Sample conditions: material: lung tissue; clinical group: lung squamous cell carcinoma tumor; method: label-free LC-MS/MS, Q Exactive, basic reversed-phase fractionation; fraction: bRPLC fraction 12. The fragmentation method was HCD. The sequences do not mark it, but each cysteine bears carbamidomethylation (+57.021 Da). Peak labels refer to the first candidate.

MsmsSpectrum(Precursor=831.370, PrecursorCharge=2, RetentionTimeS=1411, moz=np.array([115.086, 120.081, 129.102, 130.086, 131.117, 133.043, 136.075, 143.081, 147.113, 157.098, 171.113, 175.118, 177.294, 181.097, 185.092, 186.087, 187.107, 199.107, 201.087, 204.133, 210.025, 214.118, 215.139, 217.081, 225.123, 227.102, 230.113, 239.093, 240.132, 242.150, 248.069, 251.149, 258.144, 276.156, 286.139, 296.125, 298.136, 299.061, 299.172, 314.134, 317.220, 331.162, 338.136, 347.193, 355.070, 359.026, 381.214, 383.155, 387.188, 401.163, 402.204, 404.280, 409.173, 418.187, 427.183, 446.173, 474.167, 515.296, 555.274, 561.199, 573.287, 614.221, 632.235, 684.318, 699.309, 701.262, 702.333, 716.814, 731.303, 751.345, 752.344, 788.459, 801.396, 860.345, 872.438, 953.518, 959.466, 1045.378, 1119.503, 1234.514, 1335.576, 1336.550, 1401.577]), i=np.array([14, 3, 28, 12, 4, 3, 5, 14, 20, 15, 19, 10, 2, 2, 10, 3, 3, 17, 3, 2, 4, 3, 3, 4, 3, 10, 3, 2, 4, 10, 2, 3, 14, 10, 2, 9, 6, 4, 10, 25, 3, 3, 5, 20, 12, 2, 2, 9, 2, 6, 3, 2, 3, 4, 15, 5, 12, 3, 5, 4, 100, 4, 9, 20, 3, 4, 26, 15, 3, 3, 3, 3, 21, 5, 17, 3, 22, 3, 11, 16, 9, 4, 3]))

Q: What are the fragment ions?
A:
mz,ion
147.113,y1+
276.156,y2+
347.193,y3+
573.287,y5+
702.333,y6+
801.396,y7+
872.438,y8+
959.466,y9+
1119.503,y10+
1234.514,y11+
1335.576,y12+
716.814,y13++
143.081,b1+
230.113,b2+
129.102,y1-H2O+
130.086,y1-NH3+
258.144,y2-H2O+
555.274,y5-H2O+
684.318,y6-H2O+
115.086,a1+
299.172,a3+
157.098,int(SP-CO)
171.113,int(AV)
181.097,int(PT-H2O)
185.092,int(SP)
199.107,int(PT)
201.087,int(EA)
217.081,int(TD)
227.102,int(EP)
248.069,int(CS)
286.139,int(SPT)
296.125,int(PTD-H2O)
314.134,int(PTD)
387.188,int(SAVE)
427.183,int(EPEA)
474.167,int(PTDC)
561.199,int(PTDCS)
632.235,int(PTDCSA)
133.043,C(cam) immonium

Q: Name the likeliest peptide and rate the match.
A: [Carbamyl]-VSPTDCSAVEPEAEK (0.99)

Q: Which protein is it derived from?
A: Histidine-rich glycoprotein (HRG, P04196), residues 19 to 33.

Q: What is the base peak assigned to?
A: The peak at m/z 573.287 is y5+: the last 5 residues (PEAEK), charge 1+.

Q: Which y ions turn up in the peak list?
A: y1, y2, y3, y5, y6, y7, y8, y9, y10, y11, y12 and y13.